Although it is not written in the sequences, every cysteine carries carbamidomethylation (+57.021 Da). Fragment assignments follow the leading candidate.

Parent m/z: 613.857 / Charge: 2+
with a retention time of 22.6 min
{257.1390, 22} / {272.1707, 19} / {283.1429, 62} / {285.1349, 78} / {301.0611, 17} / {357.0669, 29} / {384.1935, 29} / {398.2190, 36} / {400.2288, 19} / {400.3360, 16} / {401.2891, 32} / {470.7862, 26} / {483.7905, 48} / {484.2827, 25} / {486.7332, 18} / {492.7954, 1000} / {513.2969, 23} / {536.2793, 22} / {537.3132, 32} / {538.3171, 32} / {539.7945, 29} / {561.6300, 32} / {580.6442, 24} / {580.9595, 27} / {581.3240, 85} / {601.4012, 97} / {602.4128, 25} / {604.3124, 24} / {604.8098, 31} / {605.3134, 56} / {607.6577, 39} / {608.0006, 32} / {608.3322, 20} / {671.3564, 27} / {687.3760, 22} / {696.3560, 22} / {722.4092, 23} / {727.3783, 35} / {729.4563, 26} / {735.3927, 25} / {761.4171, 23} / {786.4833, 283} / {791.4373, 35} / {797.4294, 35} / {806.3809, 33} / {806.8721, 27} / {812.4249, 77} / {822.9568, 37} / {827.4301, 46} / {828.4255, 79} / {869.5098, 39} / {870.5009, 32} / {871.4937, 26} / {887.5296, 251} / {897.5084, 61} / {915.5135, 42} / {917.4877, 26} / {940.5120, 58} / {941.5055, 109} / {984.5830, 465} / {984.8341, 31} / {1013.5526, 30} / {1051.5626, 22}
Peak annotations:
- 401.2891: y3
- 483.7905: y9-H2O²⁺
- 484.2827: y9-NH3²⁺
- 492.7954: y9²⁺
- 601.4012: y5
- 729.4563: y6
- 786.4833: y7
- 870.5009: y8-NH3
- 887.5296: y8
- 984.5830: y9
Assignment: LEPTGQSLLLR
Chance of being right: 99%
PTMs: none | Matched intensity: 54% | Observed mass: 1225.699 Da | Order taken from the database: L1-E2, S7-L8, L9-R11

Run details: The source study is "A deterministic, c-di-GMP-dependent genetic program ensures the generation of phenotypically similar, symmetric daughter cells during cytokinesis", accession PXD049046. Taxon: Myxococcus xanthus. Sample details: material: cells; treatment: biotin 100 µM and cephalexin 35 µg/ml; time: 4 h; medium: 1% CTT liquid medium; extract: streptavidin enrichment of biotinylated proteins, on-bead tryptic digest. Proteolytic enzyme: trypsin. Acquisition details: instrument Orbitrap Exploris 480, fragmentation HCD.